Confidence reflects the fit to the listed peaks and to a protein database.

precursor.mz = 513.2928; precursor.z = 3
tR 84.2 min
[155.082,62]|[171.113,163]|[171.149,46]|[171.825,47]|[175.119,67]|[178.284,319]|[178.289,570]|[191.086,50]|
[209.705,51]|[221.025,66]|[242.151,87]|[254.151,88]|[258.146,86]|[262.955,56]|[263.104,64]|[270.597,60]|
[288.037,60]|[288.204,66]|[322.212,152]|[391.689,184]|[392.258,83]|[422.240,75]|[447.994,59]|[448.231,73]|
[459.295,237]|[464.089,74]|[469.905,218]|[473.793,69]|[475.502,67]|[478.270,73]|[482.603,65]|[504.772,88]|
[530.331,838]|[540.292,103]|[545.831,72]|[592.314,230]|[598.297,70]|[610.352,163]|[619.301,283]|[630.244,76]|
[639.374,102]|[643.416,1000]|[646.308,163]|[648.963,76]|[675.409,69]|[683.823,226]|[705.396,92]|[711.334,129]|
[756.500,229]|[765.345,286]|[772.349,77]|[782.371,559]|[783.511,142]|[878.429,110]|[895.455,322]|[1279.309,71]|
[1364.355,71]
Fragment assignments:
459.295,y4
530.331,y5 +A
643.416,y6 +I
322.212,y6²⁺
756.500,y7 +L
155.082,b2 +GP
254.151,b3 +V
711.334,b7
782.371,b8 +A
895.455,b9 +L
258.146,y2-NH3
765.345,b8-NH3
878.429,b9-NH3
242.151,LQ internal
Leading candidate: GPVVDENALIAALQK (0.99)
Mods: none
Monoisotopic mass: 1536.8512 Da
Precursor mass error: +3.5 ppm
From protein: Glyoxylate/hydroxypyruvate reductase B (tkrA, P58220)
Protein positions: 238-252
Organism: Escherichia coli
Residues whose order the peaks leave open: G1-P2, V4-N7, A12-K15

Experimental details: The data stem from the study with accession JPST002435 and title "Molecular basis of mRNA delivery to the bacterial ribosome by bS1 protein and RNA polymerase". The sample was sourced from Escherichia coli. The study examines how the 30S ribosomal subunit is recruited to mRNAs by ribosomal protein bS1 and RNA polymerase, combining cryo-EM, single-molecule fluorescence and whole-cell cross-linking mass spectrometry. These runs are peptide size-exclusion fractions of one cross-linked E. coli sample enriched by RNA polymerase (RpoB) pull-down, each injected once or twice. The peptides result from digestion with trypsin. Peptides were fragmented with HCD and the spectra were recorded on Orbitrap Fusion Lumos.